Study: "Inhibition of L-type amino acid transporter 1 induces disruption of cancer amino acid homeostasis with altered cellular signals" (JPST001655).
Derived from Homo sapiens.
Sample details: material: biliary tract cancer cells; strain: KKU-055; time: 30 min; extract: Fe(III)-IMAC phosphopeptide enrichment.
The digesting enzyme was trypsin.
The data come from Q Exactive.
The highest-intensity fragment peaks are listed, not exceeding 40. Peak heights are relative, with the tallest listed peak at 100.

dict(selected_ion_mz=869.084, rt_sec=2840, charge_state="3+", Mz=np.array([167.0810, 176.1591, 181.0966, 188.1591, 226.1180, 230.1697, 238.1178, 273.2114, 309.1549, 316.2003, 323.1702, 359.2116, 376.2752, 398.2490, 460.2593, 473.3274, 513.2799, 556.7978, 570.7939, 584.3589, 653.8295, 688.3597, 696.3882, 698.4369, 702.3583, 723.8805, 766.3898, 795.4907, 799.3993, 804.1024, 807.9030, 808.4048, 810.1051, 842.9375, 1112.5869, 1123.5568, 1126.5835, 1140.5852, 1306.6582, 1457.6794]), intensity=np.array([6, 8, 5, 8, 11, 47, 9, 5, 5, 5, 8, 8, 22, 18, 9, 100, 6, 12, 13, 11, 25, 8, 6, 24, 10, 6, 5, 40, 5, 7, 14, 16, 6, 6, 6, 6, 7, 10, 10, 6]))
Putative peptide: (tmt)-ETPRPEGGSPS(ph)PAGT(ph)PPQPK(tmt)
Match probability: 0.99
Runners-up: -
Calculated monoisotopic mass: 2604.2392 Da
Explained intensity: 72%
Bonds covered: 7 of 19
Protein: Junctophilin-2 (JPH2, Q9BR39)
Residues: 476-495
Protein's organism: Homo sapiens
Peak labels:
376.28  y1+
473.33  y2+
698.44  y4+
795.49  y5+
398.25  y5++
359.21  b1+
460.26  b2+
1140.59  b9+
570.79  b9++
584.36  y3-NH3+
696.39  b4-NH3+
1123.56  b9-NH3+
1306.66  b11-H3PO4+
653.83  b11-H3PO4++
702.36  b12-H3PO4++
766.39  b14-H3PO4++
1112.59  a9+
226.12  PQ internal
323.17  PPQ internal
230.17  whole tag